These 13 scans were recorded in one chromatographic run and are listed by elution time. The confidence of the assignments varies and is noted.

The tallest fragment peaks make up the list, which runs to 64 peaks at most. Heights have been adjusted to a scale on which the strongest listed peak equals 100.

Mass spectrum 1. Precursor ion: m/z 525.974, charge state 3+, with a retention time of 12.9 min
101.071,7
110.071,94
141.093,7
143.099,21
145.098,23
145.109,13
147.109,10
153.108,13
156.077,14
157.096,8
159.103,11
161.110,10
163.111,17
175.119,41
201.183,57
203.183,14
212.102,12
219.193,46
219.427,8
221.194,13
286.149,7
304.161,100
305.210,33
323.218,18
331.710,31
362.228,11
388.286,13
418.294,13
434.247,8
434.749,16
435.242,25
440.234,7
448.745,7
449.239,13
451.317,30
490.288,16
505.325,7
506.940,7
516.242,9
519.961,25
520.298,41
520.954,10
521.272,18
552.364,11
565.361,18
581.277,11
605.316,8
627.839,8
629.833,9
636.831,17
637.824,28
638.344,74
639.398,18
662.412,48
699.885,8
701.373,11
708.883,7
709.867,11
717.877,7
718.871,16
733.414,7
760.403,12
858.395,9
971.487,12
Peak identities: -
ID: unknown

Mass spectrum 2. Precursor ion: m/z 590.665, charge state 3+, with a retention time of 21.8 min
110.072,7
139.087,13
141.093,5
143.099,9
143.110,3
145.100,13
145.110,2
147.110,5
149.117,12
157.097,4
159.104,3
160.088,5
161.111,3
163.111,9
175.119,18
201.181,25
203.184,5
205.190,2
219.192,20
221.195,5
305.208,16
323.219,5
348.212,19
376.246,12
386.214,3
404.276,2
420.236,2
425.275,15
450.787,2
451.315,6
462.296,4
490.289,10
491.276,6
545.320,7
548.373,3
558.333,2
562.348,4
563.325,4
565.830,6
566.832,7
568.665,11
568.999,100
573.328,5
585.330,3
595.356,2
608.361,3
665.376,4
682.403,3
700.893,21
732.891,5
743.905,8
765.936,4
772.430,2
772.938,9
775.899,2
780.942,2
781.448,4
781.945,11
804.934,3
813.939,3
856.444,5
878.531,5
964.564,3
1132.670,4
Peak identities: 175.12 (y1) | 425.28 (y4^2+) | 964.56 (y5) | 1132.67 (y7) | 566.83 (y7^2+) | 376.25 (b1) | 490.29 (b2) | 558.33 (y7-NH3^2+) | 573.33 (b3-CH4SO) | 856.44 (b6-CH4SO) | 462.30 (a2) | 569.00 (precursor-CH4SO^3+)
ID: [+304.2054]-ANM[+15.9949]PADK[+304.2054]LER isolated at M+1 (70%)

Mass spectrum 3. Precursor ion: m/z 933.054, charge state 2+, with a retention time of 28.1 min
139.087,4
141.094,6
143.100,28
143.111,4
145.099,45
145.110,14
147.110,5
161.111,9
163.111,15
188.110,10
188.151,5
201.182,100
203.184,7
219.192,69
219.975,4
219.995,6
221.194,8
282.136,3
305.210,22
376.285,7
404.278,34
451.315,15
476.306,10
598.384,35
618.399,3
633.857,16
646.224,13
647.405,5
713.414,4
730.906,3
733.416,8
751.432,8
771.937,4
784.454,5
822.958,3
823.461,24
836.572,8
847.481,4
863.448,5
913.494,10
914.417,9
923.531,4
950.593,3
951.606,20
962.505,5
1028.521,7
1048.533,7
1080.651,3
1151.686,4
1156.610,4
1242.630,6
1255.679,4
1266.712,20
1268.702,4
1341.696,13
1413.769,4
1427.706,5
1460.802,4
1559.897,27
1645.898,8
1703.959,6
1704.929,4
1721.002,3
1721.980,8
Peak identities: 451.32 (y1) | 598.38 (y2) | 713.41 (y3) | 784.45 (y4) | 913.49 (y5) | 1028.52 (y6) | 1460.80 (y7) | 730.91 (y7^2+) | 404.28 (b1) | 836.57 (b2) | 951.61 (b3) | 1080.65 (b4) | 1151.69 (b5) | 1266.71 (b6) | 633.86 (b6^2+) | 1413.77 (b7) | 376.29 (a1) | 923.53 (precursor-H2O^2+) | 305.21 (intact tag)
ID: [+304.2054]-VK[+304.2054]DEADFK[+304.2054] isolated at M+1 (99%)
Mods: an iTRAQ 8-plex tag on the N-terminus, an iTRAQ 8-plex tag on K2 and an iTRAQ 8-plex tag on K8; Molecular formula: C63[13C]21H138N19[15N]3O24; Cleavages seen: 7 of 7; Taxon: Penaeus vannamei

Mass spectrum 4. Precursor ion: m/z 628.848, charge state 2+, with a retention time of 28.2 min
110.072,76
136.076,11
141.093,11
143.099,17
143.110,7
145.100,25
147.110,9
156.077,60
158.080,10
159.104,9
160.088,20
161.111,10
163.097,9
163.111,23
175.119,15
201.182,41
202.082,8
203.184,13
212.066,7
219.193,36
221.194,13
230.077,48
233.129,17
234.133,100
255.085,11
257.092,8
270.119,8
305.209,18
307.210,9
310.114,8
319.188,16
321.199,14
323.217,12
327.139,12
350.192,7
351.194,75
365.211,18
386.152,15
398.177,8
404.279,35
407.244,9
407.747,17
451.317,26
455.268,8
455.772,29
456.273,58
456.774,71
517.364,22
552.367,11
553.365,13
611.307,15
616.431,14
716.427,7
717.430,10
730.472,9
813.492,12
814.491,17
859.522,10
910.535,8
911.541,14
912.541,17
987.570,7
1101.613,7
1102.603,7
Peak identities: 156.08 (y1) | 270.12 (y2) | 327.14 (y3) | 398.18 (y4) | 404.28 (b1) | 517.36 (b2) | 616.43 (b3) | 730.47 (b4) | 859.52 (b5) | 987.57 (b7) | 1101.61 (b8) | 310.11 (y3-NH3) | 912.54 (b6-H2O) | 110.07 (imm H) | 305.21 (intact tag)
ID: [+304.2054]-VLVNEAGNH (99%)
Mods: an iTRAQ 8-plex tag on the N-terminus; Molecular formula: C47[13C]7H89N16[15N]O17; Cleavages seen: 8 of 8

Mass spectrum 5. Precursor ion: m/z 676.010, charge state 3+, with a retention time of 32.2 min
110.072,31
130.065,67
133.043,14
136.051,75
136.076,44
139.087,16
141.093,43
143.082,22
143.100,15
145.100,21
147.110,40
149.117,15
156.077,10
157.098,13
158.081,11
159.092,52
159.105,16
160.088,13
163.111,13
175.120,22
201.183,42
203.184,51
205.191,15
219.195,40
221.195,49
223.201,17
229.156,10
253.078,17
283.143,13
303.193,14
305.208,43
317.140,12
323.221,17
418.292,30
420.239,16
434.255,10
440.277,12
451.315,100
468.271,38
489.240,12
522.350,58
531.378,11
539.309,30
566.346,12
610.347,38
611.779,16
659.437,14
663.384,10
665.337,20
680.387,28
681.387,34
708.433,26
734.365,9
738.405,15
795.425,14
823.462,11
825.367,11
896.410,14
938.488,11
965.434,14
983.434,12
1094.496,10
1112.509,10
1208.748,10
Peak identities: 451.32 (y1) | 566.35 (y2) | 680.39 (y3) | 420.24 (b1) | 665.34 (b4) | 825.37 (b5) | 896.41 (b6) | 983.43 (b7) | 965.43 (b7-H2O) | 1112.51 (b8-H2O) | 133.04 (imm C(cam)) | 681.39 (y3 isotope)
ID: [+304.2054]-DSSAC[+57.0215]ASFTINDK[+304.2054] isolated at M+2 (98%)
Mods: an iTRAQ 8-plex tag on the N-terminus, carbamidomethylation on C5 and an iTRAQ 8-plex tag on K13; Molecular formula: C71[13C]14H138N22[15N]2O30S; Cleavages seen: 8 of 12; Taxon: Penaeus vannamei

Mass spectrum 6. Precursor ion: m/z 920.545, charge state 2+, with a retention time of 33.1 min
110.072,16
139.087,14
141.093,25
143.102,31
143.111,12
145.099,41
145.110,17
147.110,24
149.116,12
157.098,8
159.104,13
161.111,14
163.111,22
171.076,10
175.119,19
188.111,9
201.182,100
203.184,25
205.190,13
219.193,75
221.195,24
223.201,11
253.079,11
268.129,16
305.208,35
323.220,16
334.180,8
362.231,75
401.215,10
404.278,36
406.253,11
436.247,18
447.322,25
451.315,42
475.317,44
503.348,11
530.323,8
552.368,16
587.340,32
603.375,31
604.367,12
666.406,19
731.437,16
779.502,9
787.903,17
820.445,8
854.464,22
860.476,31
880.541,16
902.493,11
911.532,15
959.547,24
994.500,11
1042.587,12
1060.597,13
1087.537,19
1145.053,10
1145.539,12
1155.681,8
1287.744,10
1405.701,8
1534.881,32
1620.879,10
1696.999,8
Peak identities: 451.32 (y1) | 552.37 (y2) | 666.41 (y3) | 779.50 (y4) | 880.54 (y5) | 362.23 (b1) | 475.32 (b2) | 603.38 (b3) | 731.44 (b4) | 860.48 (b5) | 959.55 (b6) | 1060.60 (b7) | 1287.74 (b9) | 1042.59 (b7-H2O) | 1155.68 (b8-H2O) | 447.32 (a2) | 911.53 (precursor-NH3^2+)
ID: [+304.2054]-GIQQEVTLNTK[+304.2054] isolated at M+1 (99%)
Mods: an iTRAQ 8-plex tag on the N-terminus and an iTRAQ 8-plex tag on K11; Molecular formula: C66[13C]14H139N21[15N]2O25; Cleavages seen: 10 of 10; Taxon: Penaeus vannamei

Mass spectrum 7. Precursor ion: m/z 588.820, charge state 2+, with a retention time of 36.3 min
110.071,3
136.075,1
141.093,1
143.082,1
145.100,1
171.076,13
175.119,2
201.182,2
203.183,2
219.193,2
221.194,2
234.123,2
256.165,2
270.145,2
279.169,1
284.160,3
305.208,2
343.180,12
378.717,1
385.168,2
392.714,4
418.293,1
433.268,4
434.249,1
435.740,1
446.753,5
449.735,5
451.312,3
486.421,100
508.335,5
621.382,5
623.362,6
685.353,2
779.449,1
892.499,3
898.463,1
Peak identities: 279.17 (y2) | 433.27 (b1) | 685.35 (b3) | 392.71 (b4^2+) | 898.46 (b5) | 449.74 (b5^2+) | 110.07 (imm H) | 305.21 (intact tag)
ID: [+304.2054]-QHDVNFL (55%)

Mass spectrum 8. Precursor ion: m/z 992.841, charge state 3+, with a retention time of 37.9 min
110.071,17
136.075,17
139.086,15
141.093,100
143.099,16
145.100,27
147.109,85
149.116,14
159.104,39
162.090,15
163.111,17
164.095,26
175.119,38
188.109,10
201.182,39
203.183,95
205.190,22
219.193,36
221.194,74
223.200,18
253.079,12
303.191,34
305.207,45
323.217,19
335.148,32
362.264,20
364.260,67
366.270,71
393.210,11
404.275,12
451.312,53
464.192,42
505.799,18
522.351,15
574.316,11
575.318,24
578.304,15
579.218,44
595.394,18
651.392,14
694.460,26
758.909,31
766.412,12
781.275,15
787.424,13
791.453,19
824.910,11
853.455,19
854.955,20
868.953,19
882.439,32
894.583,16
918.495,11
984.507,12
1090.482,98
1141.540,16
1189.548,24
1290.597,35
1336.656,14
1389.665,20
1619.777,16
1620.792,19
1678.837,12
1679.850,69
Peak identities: 451.31 (y1) | 522.35 (y2) | 651.39 (y3) | 766.41 (y4) | 853.46 (y5) | 1141.54 (y7) | 578.30 (b3) | 505.80 (b4^2+) | 758.91 (b8^2+) | 787.42 (b9^2+) | 868.95 (b10^2+) | 918.50 (b11^2+) | 136.08 (imm Y)
ID: [+304.2054]-SGEK[+304.2054]PFFDGYVC[+57.0215]QSDEAK[+304.2054] (90%)
Mods: an iTRAQ 8-plex tag on the N-terminus, an iTRAQ 8-plex tag on K4, carbamidomethylation on C12 and an iTRAQ 8-plex tag on K18; Molecular formula: C111[13C]21H202N31[15N]3O41S; Cleavages seen: 11 of 17; Taxon: Penaeus vannamei

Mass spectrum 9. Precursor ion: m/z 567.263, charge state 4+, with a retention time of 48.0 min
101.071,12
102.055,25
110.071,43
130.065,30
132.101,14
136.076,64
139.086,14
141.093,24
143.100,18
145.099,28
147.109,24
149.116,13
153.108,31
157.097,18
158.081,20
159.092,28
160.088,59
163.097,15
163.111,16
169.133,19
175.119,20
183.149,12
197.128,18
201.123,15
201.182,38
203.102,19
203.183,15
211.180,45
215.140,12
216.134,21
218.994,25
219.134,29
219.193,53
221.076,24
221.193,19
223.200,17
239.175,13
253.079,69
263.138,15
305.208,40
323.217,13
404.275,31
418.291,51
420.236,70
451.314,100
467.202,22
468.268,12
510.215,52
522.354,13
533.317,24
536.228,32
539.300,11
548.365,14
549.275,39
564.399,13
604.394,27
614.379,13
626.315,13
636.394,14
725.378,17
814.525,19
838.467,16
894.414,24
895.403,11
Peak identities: 175.12 (y1) | 626.32 (y4) | 725.38 (y5) | 838.47 (y6) | 420.24 (b1) | 549.28 (b2) | 101.07 (imm Q) | 102.06 (imm E) | 110.07 (imm H) | 159.09 (imm W)
ID: [+304.2054]-DEPC[+57.0215]DFC[+57.0215]EAIVQHWR (70%)

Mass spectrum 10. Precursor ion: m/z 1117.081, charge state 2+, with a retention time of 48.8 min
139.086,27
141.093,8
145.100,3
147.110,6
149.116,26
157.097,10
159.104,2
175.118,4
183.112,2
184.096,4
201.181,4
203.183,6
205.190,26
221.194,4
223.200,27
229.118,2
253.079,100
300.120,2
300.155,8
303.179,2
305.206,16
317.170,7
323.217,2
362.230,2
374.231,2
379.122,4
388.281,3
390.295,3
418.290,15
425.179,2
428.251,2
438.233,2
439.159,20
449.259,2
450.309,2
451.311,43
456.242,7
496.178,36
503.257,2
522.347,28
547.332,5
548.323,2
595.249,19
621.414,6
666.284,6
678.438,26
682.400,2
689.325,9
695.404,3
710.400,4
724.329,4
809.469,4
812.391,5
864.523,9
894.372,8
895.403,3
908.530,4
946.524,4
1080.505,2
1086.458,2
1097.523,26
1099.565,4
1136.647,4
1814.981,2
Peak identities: 175.12 (y1) | 303.18 (y2) | 503.26 (y4) | 689.33 (y6) | 1097.52 (y10) | 418.29 (b1) | 547.33 (b2) | 710.40 (b3) | 809.47 (b4) | 908.53 (b5) | 1136.65 (b7) | 1080.51 (y10-NH3) | 390.30 (a1) | 682.40 (a3)
ID: [+304.2054]-IEYVVIDPPVDGEAEQR (90%)
Mods: an iTRAQ 8-plex tag on the N-terminus; Molecular formula: C92[13C]7H157N24[15N]O33; Cleavages seen: 10 of 16; Taxon: Penaeus vannamei

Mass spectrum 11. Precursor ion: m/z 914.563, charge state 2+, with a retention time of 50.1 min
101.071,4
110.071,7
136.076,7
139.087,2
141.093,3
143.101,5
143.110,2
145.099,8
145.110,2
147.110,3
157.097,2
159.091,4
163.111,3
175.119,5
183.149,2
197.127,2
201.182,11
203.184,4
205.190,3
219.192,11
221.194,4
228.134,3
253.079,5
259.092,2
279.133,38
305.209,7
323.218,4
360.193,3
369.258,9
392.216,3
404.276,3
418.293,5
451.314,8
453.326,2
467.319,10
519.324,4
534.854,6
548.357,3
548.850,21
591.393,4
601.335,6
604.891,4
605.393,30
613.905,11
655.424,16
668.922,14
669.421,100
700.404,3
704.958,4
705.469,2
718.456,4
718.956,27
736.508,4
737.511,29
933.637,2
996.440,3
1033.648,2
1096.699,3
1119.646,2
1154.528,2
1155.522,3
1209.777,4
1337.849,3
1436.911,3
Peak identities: 279.13 (y2) | 392.22 (y3) | 737.51 (b1) | 933.64 (b3) | 1096.70 (b4) | 1209.78 (b5) | 605.39 (b5^2+) | 1337.85 (b6) | 669.42 (b6^2+) | 1436.91 (b7) | 718.96 (b7^2+) | 197.13 (int(PV)) | 228.13 (int(QV)) | 360.19 (int(PVY)) | 601.34 (int(PVYLQ)) | 700.40 (int(PVYLQV)) | 101.07 (imm Q) | 136.08 (imm Y) | 305.21 (intact tag)
ID: [+304.2054]-K[+304.2054]PVYLQVIPY (99%)
Mods: an iTRAQ 8-plex tag on the N-terminus and an iTRAQ 8-plex tag on K1; Molecular formula: C75[13C]14H142N18[15N]2O20; Cleavages seen: 7 of 9; Taxon: Penaeus vannamei

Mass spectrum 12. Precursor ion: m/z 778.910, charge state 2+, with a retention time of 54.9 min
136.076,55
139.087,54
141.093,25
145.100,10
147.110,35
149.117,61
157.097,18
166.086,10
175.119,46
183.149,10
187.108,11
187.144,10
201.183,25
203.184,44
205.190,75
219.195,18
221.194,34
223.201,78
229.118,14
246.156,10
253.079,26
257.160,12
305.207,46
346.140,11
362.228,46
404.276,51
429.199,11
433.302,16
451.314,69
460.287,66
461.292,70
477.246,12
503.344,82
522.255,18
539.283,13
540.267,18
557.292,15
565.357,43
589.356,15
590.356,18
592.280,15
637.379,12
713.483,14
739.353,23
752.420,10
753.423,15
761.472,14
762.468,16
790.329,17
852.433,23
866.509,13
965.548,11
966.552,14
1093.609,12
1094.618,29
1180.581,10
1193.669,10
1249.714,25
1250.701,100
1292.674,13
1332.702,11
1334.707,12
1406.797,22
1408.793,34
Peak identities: 166.09 (y1) | 404.28 (b1) | 503.34 (b2) | 713.48 (b4) | 1292.67 (b9) | 136.08 (imm Y)
ID: [+304.2054]-VVPIEDGYDVF (60%)

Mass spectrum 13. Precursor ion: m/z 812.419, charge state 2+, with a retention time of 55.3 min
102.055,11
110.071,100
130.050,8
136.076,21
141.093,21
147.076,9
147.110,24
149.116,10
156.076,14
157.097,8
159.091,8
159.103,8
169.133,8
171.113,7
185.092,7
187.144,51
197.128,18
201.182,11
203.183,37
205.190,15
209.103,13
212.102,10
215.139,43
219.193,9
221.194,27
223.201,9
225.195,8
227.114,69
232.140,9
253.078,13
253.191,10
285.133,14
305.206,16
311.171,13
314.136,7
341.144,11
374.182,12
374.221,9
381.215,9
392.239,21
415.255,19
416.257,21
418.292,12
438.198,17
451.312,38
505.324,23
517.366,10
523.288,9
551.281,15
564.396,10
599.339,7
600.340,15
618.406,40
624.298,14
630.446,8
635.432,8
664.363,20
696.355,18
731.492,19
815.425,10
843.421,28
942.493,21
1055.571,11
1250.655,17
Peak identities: 227.11 (y2) | 374.18 (y3) | 392.24 (b1) | 505.32 (b2) | 618.41 (b3) | 731.49 (b4) | 1250.66 (b9) | 209.10 (y2-H2O) | 110.07 (imm H)
ID: [+304.2054]-SLIISAMDDFHA (99%)
Mods: an iTRAQ 8-plex tag on the N-terminus; Molecular formula: C65[13C]7H114N17[15N]O22S; Cleavages seen: 6 of 11

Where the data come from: Species of origin: Penaeus vannamei. Conditions of this sample: material: hepatopancreas; treatment: white spot syndrome virus infection; time: 12 h post infection. enzyme=trypsin. MS instrument: Q Exactive HF.